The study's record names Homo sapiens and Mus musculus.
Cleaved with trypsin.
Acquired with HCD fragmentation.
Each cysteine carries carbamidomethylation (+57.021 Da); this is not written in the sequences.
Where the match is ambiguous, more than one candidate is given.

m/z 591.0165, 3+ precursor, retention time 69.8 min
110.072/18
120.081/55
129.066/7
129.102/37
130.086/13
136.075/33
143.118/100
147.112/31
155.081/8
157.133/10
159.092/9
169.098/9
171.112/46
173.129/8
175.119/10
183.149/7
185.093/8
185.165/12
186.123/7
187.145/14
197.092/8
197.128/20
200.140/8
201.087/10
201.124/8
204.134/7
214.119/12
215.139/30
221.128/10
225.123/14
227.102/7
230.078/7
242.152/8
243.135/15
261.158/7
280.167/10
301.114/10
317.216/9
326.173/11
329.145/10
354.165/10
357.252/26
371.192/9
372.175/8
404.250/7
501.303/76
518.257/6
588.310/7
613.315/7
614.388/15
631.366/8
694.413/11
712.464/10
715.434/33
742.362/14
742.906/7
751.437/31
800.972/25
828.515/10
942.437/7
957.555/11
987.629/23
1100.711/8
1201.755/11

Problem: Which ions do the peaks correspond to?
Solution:
y1+ +K 147.11
y3+ +PL 357.25
y6+ +LEL 712.46
y8+ +FK 987.63
y9+ +I 1100.71
y10+ +T 1201.76
y12++ +DA 694.41
y13++ +N 751.44
y14++ +V 800.97
b2+ +AV 171.11
y1-H2O+ 129.10
y1-NH3+ 130.09
a2+ 143.12
int(NDA) 301.11
int(VND) 329.15
imm. F 120.08

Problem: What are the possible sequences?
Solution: AVVNDATIFKLELPLK - 99%

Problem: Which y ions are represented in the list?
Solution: y1, y3, y6, y8, y9, y10, y12, y13 and y14.

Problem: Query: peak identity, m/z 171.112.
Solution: That's b2+ at m/z 171.112, in other words the first 2 residues (AV), charge 1+.

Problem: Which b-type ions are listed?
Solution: b2.